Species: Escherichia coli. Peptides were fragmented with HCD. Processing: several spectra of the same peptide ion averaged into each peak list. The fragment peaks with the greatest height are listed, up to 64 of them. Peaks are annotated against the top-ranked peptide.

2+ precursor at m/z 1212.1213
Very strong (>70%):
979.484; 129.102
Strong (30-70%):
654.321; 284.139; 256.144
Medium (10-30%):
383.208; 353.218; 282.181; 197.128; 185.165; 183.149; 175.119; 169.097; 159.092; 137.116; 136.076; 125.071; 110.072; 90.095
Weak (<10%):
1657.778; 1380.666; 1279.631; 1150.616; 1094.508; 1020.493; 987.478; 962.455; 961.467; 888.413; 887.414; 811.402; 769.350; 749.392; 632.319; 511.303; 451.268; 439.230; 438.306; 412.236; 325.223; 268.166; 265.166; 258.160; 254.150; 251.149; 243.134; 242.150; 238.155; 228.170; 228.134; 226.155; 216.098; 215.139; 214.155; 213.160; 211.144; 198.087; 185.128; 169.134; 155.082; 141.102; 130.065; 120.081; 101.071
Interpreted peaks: 175.12 y1 | 439.23 y3 | 654.32 y5 | 769.35 y6 | 979.48 y8 | 1094.51 y9 | 1279.63 y11 | 1380.67 y12 | 1657.78 y15 | 1020.49 y18(2+) | 213.16 b2 | 258.16 y2-H2O | 961.47 y8-H2O | 962.46 y8-NH3 | 185.17 a2 | 383.21 internal PWV | 136.08 imm(Y) | 159.09 imm(W)
Match: LVK[Carbamyl]PWVGGYTGKDPLDNTYTR 0.95
Matched intensity: 36%
Bond coverage: 11 of 20
From protein: Periplasmic oligopeptide-binding protein OppA (oppA, P23843)
Organism: Escherichia coli
Residues the ladder does not order: L1-V2, P4-V6, G7-Y9, G11-K12, P14-L15, N17-T18, Y19-T20